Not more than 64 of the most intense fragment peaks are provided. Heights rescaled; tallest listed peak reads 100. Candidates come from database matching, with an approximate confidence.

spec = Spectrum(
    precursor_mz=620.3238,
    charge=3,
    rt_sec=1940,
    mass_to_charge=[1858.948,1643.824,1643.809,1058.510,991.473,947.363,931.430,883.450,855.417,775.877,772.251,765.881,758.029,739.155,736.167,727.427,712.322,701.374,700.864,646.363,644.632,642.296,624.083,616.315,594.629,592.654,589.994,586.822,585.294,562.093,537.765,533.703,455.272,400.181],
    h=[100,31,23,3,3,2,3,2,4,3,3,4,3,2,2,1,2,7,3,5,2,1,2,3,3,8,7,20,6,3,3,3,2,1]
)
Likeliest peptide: SKGGELDPAVC[Carbamidomethyl]VDSLRR
Reliability: 0.90
Mods: carbamidomethylation on C11; Explained intensity: 61%; Bond coverage: 5 of 16; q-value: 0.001; Taxon: Chlamydomonas reinhardtii; Observed mass: 1857.950 Da
Peaks accounted for:
* 586.82 = y(10)^2+
* 642.30 = int PAVC[Carbamidomethyl]VD
* 646.36 = y(5)
* 700.86 = y(12)^2+
* 727.43 = y(6)-H2O
* 855.42 = b(9)
* 1643.82 = y(15)
* 1858.95 = parent

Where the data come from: The sample was digested using trypsin. The measurements were made on Q Exactive.